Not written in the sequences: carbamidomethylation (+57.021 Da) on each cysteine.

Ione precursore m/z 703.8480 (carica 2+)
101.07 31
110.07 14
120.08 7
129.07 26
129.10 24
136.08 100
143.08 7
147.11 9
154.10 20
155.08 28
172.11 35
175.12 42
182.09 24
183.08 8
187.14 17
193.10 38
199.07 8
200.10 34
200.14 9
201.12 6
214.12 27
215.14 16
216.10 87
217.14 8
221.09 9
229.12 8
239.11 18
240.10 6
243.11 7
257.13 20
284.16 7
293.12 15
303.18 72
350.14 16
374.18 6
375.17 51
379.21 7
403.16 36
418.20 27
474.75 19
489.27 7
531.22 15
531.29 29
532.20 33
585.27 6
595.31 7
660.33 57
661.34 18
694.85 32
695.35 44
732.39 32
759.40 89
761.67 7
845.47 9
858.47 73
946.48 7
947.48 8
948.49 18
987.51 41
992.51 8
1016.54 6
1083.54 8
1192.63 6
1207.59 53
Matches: {"QAGYEVVELDAGR": "99%"}
Theoretical neutral mass: 1405.6838 Da
Intensity explained: 66%
Backbone bonds with an ion: 10 of 12
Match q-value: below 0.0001
From protein: D-alanine--D-alanine ligase (ddl, A1BAL0)
Position in protein: 43-55
Protein's organism: Paracoccus denitrificans
Observed mass: 1405.681 Da
Order not shown by the fragments: Q1-A2, A11-G12
Assignments: 101.07 -> a1 | 129.07 -> internal-AG | 136.08 -> imm(Y) | 172.11 -> a2 | 175.12 -> y1 | 182.09 -> b2-H2O | 183.08 -> b2-NH3 | 193.10 -> internal-GY-CO | 200.10 -> b2 | 201.12 -> internal-EV-CO | 221.09 -> internal-GY | 229.12 -> internal-EV | 239.11 -> b3-H2O | 240.10 -> b3-NH3 | 257.13 -> b3 | 293.12 -> internal-YE | 303.18 -> y3 | 350.14 -> internal-GYE | 403.16 -> b4-NH3 | 418.20 -> y4 | 531.22 -> b5-H2O | 531.29 -> y5 | 532.20 -> b5-NH3 | 660.33 -> y6 | 694.85 -> p-H2O(2+) | 695.35 -> p-NH3(2+) | 759.40 -> y7 | 858.47 -> y8 | 987.51 -> y9 | 1207.59 -> y11

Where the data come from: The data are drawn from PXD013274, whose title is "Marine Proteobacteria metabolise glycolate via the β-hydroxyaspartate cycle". Organism: Paracoccus denitrificans PD1222. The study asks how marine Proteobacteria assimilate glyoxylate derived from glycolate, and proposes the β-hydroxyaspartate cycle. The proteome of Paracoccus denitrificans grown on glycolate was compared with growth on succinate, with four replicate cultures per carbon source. Recorded for this sample: strain: PD1222; material: cells; time: mid-exponential phase; extract: SDS lysate, tryptic peptides (SP3). Protein digestion was performed with trypsin. The data come from Q Exactive.